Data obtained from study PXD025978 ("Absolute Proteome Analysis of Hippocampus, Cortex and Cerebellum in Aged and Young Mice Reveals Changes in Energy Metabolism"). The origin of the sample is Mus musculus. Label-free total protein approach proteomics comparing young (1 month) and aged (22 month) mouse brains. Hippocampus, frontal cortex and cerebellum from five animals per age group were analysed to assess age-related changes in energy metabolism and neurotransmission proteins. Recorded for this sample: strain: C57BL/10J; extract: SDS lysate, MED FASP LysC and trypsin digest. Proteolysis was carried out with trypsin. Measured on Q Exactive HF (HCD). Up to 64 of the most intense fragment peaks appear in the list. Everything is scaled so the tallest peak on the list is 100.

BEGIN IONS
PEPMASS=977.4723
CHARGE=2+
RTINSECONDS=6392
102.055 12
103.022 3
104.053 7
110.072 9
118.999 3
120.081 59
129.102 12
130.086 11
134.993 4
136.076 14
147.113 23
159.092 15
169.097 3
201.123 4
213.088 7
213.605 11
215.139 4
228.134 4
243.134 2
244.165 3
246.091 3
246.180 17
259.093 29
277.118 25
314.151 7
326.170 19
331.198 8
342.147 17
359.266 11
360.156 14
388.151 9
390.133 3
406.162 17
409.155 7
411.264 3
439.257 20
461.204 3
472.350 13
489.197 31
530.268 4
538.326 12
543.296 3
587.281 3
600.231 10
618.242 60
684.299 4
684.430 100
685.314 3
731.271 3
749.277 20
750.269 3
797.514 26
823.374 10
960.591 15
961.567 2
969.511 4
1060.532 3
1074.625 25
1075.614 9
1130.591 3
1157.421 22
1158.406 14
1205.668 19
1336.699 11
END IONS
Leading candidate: (pyro)-QTFEEMMNYIPDLIVK
Estimated probability: 99%
Formula: C89H136N18O27S2
Theoretical neutral mass: 1952.9264 Da
Error: +1.9 ppm
Bond coverage: 13 of 15
From protein: Sorting nexin-14 (Snx14, Q8BHY8)
Position in protein: 892-907
Taxon: Mus musculus
Precursor neutral mass: 1952.930 Da
Residues whose order the peaks leave open: Q1-T2, P11-D12
What each peak is:
m/z 684.430: y(6)
m/z 618.242: b(5)
m/z 120.081: immonium F
m/z 489.197: b(4)
m/z 259.093: int. EE
m/z 797.514: y(7)
m/z 277.118: int. FE
m/z 1074.625: y(9)
m/z 147.113: y(1)
m/z 1157.421: b(9)
m/z 439.257: int. IPDL
m/z 749.277: b(6)
m/z 326.170: int. IPD
m/z 1205.668: y(10)
m/z 246.180: y(2)
m/z 406.162: int. FEE
m/z 342.147: b(3)-H2O
m/z 960.591: y(8)
m/z 136.076: immonium Y
m/z 360.156: b(3)
m/z 472.350: y(4)
m/z 538.326: int. PDLIV
m/z 129.102: y(1)-H2O
m/z 102.055: immonium E
m/z 359.266: y(3)
m/z 130.086: y(1)-NH3
m/z 1336.699: y(11)
m/z 600.231: b(5)-H2O
m/z 388.151: int. FEE-H2O
m/z 104.053: immonium M
m/z 409.155: int. MNY
m/z 213.088: b(2)
m/z 246.091: int. MN
m/z 731.271: b(6)-H2O
m/z 461.204: a(4)
m/z 390.133: int. EEM